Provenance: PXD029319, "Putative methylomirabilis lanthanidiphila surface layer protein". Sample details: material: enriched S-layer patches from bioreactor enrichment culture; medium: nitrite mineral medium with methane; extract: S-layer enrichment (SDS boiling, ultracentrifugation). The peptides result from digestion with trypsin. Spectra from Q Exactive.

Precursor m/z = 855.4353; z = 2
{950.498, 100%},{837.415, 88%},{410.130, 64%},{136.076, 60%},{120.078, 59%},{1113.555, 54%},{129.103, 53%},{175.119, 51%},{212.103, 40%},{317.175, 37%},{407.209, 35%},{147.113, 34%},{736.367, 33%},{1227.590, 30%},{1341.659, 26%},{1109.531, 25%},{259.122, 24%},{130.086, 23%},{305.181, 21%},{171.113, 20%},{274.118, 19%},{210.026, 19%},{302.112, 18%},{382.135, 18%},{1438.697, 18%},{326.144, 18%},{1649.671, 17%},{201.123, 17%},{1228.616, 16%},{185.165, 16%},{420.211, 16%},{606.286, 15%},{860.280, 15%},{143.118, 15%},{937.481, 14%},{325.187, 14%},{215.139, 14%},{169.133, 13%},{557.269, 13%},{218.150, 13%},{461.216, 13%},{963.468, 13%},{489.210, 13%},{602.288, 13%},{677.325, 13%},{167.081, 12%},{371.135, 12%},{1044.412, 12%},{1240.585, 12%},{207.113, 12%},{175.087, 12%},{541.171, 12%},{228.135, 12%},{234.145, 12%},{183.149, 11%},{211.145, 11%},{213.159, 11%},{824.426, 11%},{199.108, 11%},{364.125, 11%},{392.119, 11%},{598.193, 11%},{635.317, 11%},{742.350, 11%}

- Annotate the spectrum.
  175.119 → y1
407.209 → y3
635.317 → y5
736.367 → y6
837.415 → y7
950.498 → y8
1113.555 → y9
1227.590 → y10
1341.659 → y11
1438.697 → y12
171.113 → b2
742.350 → b7-H2O
143.118 → a2
326.144 → int PNN
489.210 → int PNNY
136.076 → imm. Y

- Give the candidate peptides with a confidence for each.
  LGTPNNYLTTLDTMR
Confidence in the match: almost certain, 99%
Next best: -

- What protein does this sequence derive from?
  Formyltransferase/hydrolase complex subunit alpha (FhcA) (MELA_02745, A0A564ZMB1), residues 238 to 252.

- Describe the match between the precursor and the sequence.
  Error +6.2 ppm vs. calculated m/z 855.4300.

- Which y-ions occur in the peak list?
  y1, y3, y5, y6, y7, y8, y9, y10, y11 and y12.

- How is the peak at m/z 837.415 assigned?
  m/z 837.415 is assigned as y7, that is, the last 7 residues (TTLDTMR), charge 1+.